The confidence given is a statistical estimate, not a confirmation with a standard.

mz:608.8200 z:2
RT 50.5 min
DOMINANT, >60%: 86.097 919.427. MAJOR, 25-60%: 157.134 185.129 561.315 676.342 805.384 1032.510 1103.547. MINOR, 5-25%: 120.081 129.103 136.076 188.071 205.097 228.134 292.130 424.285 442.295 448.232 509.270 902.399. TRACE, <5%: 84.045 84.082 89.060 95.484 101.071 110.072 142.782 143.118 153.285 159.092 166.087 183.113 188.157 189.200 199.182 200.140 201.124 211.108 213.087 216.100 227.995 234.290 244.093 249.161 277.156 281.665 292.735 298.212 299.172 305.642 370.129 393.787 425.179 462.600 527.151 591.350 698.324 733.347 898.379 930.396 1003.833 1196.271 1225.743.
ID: IALNEDLRSW, 0.50; else LALNEDLRSW, 0.50
Peak labels, assuming the first: 84.05 = imm(E-H2O); 86.10 = imm(L/I); 157.13 = a2; 159.09 = imm(W); 185.13 = b2; 200.14 = internal LN-CO; 205.10 = y1; 216.10 = internal NE-CO; 228.13 = internal LN; 244.09 = internal NE; 292.13 = y2; 298.21 = b3; 299.17 = internal ALN; 448.23 = y3; 561.32 = y4; 676.34 = y5; 805.38 = y6; 902.40 = y7-NH3; 919.43 = y7; 1032.51 = y8; 1103.55 = y9

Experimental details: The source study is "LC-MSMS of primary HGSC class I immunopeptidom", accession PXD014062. Sample from Homo sapiens. Sample conditions: material: ovarian tumor tissue; clinical group: high-grade serous ovarian carcinoma; extract: MHC class I immunoprecipitated peptides (W6/32). Sample preparation did not include digestion with a protease. Data were collected on Q Exactive HF.